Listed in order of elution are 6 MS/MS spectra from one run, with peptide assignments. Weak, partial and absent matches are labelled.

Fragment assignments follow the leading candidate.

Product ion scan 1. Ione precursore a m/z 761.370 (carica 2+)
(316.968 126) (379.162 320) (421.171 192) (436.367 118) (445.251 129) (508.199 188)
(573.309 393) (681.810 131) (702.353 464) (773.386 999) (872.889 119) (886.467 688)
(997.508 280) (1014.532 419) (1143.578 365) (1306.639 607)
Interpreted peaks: no assignments
Hits: none found

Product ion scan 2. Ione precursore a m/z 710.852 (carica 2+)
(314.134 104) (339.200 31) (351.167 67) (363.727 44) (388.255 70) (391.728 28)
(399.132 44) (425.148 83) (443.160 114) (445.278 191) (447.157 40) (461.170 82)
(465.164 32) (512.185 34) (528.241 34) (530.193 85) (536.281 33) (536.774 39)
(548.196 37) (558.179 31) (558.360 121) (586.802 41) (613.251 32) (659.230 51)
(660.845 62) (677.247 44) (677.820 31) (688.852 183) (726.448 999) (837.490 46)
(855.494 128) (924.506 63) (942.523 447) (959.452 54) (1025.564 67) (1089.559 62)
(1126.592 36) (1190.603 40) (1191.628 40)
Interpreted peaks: y8 at 726.448, y10 at 942.523, y5 at 445.278, y9 at 855.494, y6 at 558.360, b3-H2O at 314.134, b4-H2O at 461.170, y4 at 388.255, y11-CH4SO at 1025.564, y10-H2O at 924.506, y11 at 1089.559, y8^2 at 363.727, b6-H2O at 677.247, y12-H2O^2 at 586.802, y12 at 1190.603, y11-NH3^2 at 536.774, b5-H2O at 548.196, y11-H2O^2 at 536.281, int(TM[Oxidation]SE) at 465.164, int(PALG) at 339.200
Hits:
- ETTM[Oxidation]SEPALGIGAK, confident, 99%
Molecular formula: C59H101N15O23S; Bond coverage: 8 of 13

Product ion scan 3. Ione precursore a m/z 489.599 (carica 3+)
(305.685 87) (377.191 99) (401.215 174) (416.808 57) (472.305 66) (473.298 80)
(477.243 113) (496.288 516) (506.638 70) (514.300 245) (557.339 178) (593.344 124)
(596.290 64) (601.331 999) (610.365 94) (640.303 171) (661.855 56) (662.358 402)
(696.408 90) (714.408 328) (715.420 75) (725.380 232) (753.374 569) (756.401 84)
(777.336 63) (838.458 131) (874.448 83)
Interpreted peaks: no assignments
Hits: not identified

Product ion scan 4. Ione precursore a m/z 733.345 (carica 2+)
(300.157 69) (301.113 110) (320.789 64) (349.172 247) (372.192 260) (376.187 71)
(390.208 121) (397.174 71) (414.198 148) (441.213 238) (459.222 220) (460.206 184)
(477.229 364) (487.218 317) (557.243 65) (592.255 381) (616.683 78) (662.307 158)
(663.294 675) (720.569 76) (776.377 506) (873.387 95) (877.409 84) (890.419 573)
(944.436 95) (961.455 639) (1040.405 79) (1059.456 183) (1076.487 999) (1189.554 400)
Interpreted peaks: no assignments
Hits: no reliable match

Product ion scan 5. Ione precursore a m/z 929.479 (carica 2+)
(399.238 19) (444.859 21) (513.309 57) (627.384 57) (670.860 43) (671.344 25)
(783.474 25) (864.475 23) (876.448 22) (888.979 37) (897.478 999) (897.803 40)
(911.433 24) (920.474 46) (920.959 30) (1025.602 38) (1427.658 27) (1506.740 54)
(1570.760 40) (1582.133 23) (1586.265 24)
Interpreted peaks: no assignments
Hits: unidentified

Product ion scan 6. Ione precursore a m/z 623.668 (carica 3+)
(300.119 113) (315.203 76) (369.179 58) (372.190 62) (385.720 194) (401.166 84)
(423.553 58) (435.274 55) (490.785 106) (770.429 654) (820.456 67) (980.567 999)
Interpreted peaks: y8 at 980.567, y6 at 770.429, y6^2 at 385.720, y8^2 at 490.785, b5 at 372.190, y3 at 435.274
Hits:
- GAAATTSETVPIPTHFIR, possible, 60%

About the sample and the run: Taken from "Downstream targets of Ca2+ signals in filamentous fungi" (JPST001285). Mycelial lysates of GFP-tagged strains were immunoprecipitated with GFP-trap. Co-precipitated proteins were checked by SDS-PAGE and identified by LC-MS/MS on a Q Exactive. Conditions of this sample: organism: Aspergillus nidulans. enzyme=trypsin. Note that the data were acquired on Q Exactive with HCD fragmentation.